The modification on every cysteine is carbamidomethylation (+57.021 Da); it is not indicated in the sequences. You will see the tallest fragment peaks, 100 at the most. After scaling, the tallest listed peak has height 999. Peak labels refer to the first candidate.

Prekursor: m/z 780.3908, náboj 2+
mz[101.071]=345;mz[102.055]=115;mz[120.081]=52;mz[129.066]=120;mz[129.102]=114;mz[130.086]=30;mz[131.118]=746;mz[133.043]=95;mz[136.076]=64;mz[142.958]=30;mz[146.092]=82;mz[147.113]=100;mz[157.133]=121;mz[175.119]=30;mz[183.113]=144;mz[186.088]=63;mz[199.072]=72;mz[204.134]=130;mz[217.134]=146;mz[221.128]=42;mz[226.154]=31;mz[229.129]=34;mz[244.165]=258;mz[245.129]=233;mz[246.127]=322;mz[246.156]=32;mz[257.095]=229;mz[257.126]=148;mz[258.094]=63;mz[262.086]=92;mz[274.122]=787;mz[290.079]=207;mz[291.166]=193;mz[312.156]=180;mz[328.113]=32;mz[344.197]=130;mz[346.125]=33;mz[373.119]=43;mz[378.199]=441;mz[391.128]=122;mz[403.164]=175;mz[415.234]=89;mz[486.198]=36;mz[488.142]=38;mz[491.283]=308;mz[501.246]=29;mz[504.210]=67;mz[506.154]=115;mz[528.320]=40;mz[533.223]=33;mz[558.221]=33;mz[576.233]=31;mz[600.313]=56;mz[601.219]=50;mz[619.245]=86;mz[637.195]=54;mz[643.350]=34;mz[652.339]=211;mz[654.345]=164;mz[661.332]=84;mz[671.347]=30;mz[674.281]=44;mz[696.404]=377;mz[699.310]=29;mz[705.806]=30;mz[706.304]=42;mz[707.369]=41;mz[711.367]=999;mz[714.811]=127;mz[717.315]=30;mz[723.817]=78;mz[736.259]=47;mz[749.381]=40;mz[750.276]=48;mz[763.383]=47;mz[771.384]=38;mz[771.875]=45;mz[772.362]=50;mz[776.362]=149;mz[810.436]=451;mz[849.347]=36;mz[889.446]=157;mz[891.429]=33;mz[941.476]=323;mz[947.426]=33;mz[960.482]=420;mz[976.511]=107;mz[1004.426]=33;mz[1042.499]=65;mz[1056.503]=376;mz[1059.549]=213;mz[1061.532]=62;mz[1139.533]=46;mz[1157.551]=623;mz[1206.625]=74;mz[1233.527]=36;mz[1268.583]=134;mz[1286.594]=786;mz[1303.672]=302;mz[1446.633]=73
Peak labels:
101.071  a2
120.081  imm(F)
129.066  b2
129.102  y1-18
130.086  y1-17
133.043  imm(C(cam))
147.113  y1
226.154  y2-18
229.129  a3
244.165  y2
257.126  b3
344.197  int PFV
415.234  int PFVA
501.246  b5
528.320  int PFVAI
600.313  b6
652.339  y12^2+
661.332  y6
671.347  b7
707.369  y13-18^2+
776.362  y7
889.446  y8
960.482  y9
1059.549  y10
1206.625  y11
1303.672  y12
Sequence: AGQPFVAIDCGSIPK (prob. 90%)
Calculated monoisotopic mass: 1558.7814 Da
Precursor error: -9.2 ppm
Explained intensity: 23%
Measured neutral mass: 1558.767 Da
Probable second peptide in the scan: LCETDMVGYLSSGK, 2+, precursor 780.36. Ions: y2 204.134, b2 274.122, y3 291.166, y4 378.199, b3 403.164, y5 491.283, b4 504.210, y6 654.345, y7 711.367, b6 750.276, y8 810.436, b7 849.347, y9 941.476, y10 1056.503, y11 1157.551, y12 1286.594

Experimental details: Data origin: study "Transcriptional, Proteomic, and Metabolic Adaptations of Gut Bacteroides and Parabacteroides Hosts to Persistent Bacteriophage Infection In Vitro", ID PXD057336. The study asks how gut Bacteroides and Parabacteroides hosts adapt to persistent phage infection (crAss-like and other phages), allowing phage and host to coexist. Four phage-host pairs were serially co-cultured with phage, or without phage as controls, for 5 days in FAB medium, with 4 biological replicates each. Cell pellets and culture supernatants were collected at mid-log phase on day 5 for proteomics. Proteolysis was carried out with trypsin. Acquired on Orbitrap Exploris 480 with HCD.